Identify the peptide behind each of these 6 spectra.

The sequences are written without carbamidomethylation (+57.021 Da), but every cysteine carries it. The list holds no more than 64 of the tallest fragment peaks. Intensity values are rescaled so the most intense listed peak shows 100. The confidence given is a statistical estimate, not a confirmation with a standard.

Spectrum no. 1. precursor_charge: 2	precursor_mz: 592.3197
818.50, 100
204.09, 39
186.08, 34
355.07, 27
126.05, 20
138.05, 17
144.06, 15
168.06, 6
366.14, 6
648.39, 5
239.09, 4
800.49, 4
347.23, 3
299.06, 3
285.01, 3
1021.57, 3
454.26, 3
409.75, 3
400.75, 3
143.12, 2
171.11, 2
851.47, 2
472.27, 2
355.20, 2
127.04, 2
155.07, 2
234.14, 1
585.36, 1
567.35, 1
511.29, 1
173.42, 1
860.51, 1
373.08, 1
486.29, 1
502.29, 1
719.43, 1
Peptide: VATTVISK, carrying O-linked sugar of composition HexNAc1Hex1 (+365.132 Da) at an undetermined site
Estimated probability: 0.90
Other contenders: -
Peak assignments:
m/z 234.14: y2 +SK
m/z 347.23: y3 +I
m/z 648.39: y6 +TTV
m/z 719.43: y7 +A
m/z 171.11: b2 +VA
m/z 472.27: b5 +TTV
m/z 585.36: b6 +I
m/z 355.20: b4-18
m/z 454.26: b5-18
m/z 567.35: b6-18
m/z 143.12: a2
m/z 138.05: HexNAc fragment
m/z 144.06: HexNAc fragment
m/z 168.06: HexNAc-2H2O
m/z 186.08: HexNAc-H2O
m/z 204.09: HexNAc
m/z 366.14: HexHexNAc
m/z 409.75: Y0^2
m/z 511.29: Y1^2
m/z 818.50: Y0
m/z 1021.57: Y1

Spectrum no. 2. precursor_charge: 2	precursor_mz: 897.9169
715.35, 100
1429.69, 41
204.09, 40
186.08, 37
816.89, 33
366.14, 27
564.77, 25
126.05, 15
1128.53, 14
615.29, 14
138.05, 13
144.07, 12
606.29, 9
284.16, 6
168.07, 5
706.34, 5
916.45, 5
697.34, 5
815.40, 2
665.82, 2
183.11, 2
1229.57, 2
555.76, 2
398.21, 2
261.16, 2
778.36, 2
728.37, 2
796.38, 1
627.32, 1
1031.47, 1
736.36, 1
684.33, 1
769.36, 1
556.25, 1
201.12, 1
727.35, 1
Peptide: VTTPDTSTTQHNK with O-linked sugar of composition HexNAc1Hex1 (+365.132 Da); the site is not settled
Estimated probability: 0.90
Other contenders: -
Peak assignments:
m/z 261.16: y2 +NK
m/z 398.21: y3 +H
m/z 627.32: y5 +TQ
m/z 728.37: y6 +T
m/z 815.40: y7 +S
m/z 916.45: y8 +T
m/z 1031.47: y9 +D
m/z 1128.53: y10 +P
m/z 564.77: y10^2
m/z 1229.57: y11 +T
m/z 665.82: y12^2 +T
m/z 201.12: b2 +VT
m/z 555.76: y10-18^2
m/z 556.25: y10-17^2
m/z 606.29: y11-18^2
m/z 183.11: b2-18
m/z 284.16: b3-18
m/z 138.05: HexNAc fragment
m/z 144.07: HexNAc fragment
m/z 168.07: HexNAc-2H2O
m/z 186.08: HexNAc-H2O
m/z 204.09: HexNAc
m/z 366.14: HexHexNAc
m/z 715.35: Y0^2
m/z 816.89: Y1^2
m/z 1429.69: Y0

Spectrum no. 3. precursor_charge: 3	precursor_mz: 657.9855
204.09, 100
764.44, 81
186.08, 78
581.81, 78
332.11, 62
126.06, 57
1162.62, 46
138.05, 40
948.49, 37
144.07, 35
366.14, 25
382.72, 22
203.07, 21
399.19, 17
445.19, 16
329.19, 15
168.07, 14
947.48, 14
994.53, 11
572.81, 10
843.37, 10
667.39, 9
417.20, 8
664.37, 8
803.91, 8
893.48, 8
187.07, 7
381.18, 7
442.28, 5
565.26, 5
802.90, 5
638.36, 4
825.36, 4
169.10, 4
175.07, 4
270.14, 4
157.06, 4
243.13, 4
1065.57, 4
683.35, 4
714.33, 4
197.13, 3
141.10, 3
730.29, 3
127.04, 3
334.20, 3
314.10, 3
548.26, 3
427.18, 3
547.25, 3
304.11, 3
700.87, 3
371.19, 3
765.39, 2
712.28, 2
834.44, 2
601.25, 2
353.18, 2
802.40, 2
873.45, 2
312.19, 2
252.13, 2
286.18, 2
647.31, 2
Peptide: SDEIPATEPPQLPGR, carrying O-linked sugar of composition HexNAc1Hex1 (+365.132 Da) at an undetermined site
Estimated probability: 0.90
Other contenders: -
Peak assignments:
m/z 329.19: y3 +PGR
m/z 442.28: y4 +L
m/z 667.39: y6 +PQ
m/z 334.20: y6^2
m/z 764.44: y7 +P
m/z 382.72: y7^2
m/z 893.48: y8 +E
m/z 994.53: y9 +T
m/z 1065.57: y10 +A
m/z 1162.62: y11 +P
m/z 581.81: y11^2
m/z 638.36: y12^2 +I
m/z 203.07: b2 +SD
m/z 332.11: b3 +E
m/z 445.19: b4 +I
m/z 714.33: b7 +PAT
m/z 843.37: b8 +E
m/z 572.81: y11-18^2
m/z 314.10: b3-18
m/z 427.18: b4-18
m/z 825.36: b8-18
m/z 175.07: a2
m/z 304.11: a3
m/z 417.20: a4
m/z 138.05: HexNAc fragment
m/z 144.07: HexNAc fragment
m/z 168.07: HexNAc-2H2O
m/z 186.08: HexNAc-H2O
m/z 204.09: HexNAc
m/z 366.14: HexHexNAc
m/z 803.91: Y0^2
m/z 141.10: internal-PA-28
m/z 169.10: internal-PA
m/z 243.13: internal-EI
m/z 252.13: internal-PAT-18
m/z 270.14: internal-PAT
m/z 399.19: internal-PATE

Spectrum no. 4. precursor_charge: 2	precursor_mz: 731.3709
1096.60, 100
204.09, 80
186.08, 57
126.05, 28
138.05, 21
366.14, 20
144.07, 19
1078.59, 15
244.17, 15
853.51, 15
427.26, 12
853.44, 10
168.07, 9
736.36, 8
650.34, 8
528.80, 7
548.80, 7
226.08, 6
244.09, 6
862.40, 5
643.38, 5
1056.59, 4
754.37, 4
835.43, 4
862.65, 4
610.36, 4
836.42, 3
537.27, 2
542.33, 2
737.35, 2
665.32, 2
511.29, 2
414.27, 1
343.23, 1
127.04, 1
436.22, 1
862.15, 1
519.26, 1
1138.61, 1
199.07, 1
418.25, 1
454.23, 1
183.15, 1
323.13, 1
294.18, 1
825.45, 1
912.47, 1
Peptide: ENPLT[Glycan:O-HexNAc1Hex1]QAVPK
Estimated probability: 0.90
Other contenders: -
Calculated mass: 1460.7246 Da
Bond coverage: 6 of 9
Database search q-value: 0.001
Protein match: Complement component C7 (C7, P10643)
Organism: Homo sapiens
Peak assignments:
m/z 244.17: y2 +PK
m/z 343.23: y3 +V
m/z 414.27: y4 +A
m/z 542.33: y5 +Q
m/z 643.38: y6 +T
m/z 853.51: y8 +PL
m/z 427.26: y8^2
m/z 244.09: b2 +EN
m/z 454.23: b4 +PL
m/z 754.37: b7 +TQA
m/z 853.44: b8 +V
m/z 418.25: y8-18^2
m/z 226.08: b2-18
m/z 323.13: b3-18
m/z 436.22: b4-18
m/z 537.27: b5-18
m/z 665.32: b6-18
m/z 736.36: b7-18
m/z 737.35: b7-17
m/z 835.43: b8-18
m/z 836.42: b8-17
m/z 825.45: a8
m/z 138.05: HexNAc fragment
m/z 144.07: HexNAc fragment
m/z 168.07: HexNAc-2H2O
m/z 186.08: HexNAc-H2O
m/z 204.09: HexNAc
m/z 366.14: HexHexNAc
m/z 548.80: Y0^2
m/z 650.34: Y1^2
m/z 1096.60: Y0
m/z 511.29: internal-PLTQA
m/z 610.36: internal-PLTQAV

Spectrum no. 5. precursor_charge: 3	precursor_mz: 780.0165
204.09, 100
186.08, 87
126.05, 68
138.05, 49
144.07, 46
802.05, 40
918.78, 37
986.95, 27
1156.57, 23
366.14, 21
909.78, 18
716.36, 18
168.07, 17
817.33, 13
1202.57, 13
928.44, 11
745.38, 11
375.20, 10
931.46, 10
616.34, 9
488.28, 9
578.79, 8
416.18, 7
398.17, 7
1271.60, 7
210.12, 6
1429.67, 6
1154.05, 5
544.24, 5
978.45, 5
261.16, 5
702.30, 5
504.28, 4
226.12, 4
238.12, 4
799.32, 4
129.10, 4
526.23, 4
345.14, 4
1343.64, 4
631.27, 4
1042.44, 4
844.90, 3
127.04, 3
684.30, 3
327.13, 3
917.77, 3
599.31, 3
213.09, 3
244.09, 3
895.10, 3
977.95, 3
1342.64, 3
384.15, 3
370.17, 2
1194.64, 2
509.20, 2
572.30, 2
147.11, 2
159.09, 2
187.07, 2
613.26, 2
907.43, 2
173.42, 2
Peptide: GGETAQSADPQWEQLNNK with O-linked sugar of composition HexNAc1Hex1 (+365.132 Da) (unlocalised)
Estimated probability: 0.90
Other contenders: -
Peak assignments:
m/z 147.11: y1 +K
m/z 261.16: y2 +N
m/z 375.20: y3 +N
m/z 488.28: y4 +L
m/z 616.34: y5 +Q
m/z 745.38: y6 +E
m/z 931.46: y7 +W
m/z 1156.57: y9 +PQ
m/z 578.79: y9^2
m/z 1271.60: y10 +D
m/z 1342.64: y11 +A
m/z 1429.67: y12 +S
m/z 244.09: b3 +GGE
m/z 345.14: b4 +T
m/z 416.18: b5 +A
m/z 544.24: b6 +Q
m/z 631.27: b7 +S
m/z 702.30: b8 +A
m/z 817.33: b9 +D
m/z 1042.44: b11 +PQ
m/z 129.10: y1-18
m/z 599.31: y5-17
m/z 327.13: b4-18
m/z 398.17: b5-18
m/z 526.23: b6-18
m/z 613.26: b7-18
m/z 684.30: b8-18
m/z 799.32: b9-18
m/z 138.05: HexNAc fragment
m/z 144.07: HexNAc fragment
m/z 168.07: HexNAc-2H2O
m/z 186.08: HexNAc-H2O
m/z 204.09: HexNAc
m/z 366.14: HexHexNAc
m/z 986.95: Y0^2
m/z 187.07: internal-GE
m/z 213.09: internal-DP
m/z 226.12: internal-PQ
m/z 159.09: immonium W
m/z 1343.64: y11 13C

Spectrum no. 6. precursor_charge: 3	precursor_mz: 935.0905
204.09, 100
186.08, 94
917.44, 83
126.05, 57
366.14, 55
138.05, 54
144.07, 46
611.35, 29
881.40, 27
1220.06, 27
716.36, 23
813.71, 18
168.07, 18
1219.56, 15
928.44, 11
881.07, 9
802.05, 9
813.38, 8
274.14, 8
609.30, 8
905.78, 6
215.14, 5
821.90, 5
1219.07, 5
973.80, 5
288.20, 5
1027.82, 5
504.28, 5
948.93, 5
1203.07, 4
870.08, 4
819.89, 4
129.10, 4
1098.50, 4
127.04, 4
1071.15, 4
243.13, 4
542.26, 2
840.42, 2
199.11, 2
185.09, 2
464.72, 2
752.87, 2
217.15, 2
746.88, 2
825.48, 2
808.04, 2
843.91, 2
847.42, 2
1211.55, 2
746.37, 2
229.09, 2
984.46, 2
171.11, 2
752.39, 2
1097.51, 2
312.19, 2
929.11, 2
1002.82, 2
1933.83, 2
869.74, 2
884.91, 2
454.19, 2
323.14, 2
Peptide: LENNAEEM[Oxidation]GDEEVHT[Glycan:O-HexNAc1Hex1]IPPELR
Estimated probability: 0.90
Other contenders: -
Calculated mass: 2802.2389 Da
Bond coverage: 8 of 20
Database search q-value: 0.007
Protein match: Transforming growth factor beta receptor type 3 (TGFBR3, Q03167)
Organism: Homo sapiens
Peak assignments:
m/z 288.20: y2 +LR
m/z 611.35: y5 +PPE
m/z 825.48: y7 +TI
m/z 746.37: y13^2
m/z 819.89: y14^2 +M[Oxidation]
m/z 948.93: y16^2 +EE
m/z 984.46: y17^2 +A
m/z 1098.50: y19^2 +NN
m/z 243.13: b2 +LE
m/z 542.26: b5 +NNA
m/z 454.19: b4-17
m/z 215.14: a2
m/z 138.05: HexNAc fragment
m/z 144.07: HexNAc fragment
m/z 168.07: HexNAc-2H2O
m/z 186.08: HexNAc-H2O
m/z 204.09: HexNAc
m/z 366.14: HexHexNAc
m/z 813.38: Y0^3
m/z 881.07: Y1^3
m/z 1219.56: Y0^2
m/z 229.09: internal-NN
m/z 312.19: internal-TIP
m/z 746.88: y13^2 13C
m/z 813.71: Y0^3 13C
m/z 881.40: Y1^3 13C
m/z 1220.06: Y0^2 13C

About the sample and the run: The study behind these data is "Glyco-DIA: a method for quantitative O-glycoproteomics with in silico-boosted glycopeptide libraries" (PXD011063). The sample was obtained from Homo sapiens. Sample details: material: serum; depletion: top 12 abundant proteins depleted; extract: Jacalin lectin enrichment (T/Tn glycopeptides), high-pH fractionated. Enzyme: trypsin. Which instrument and fragmentation? Orbitrap Fusion and HCD.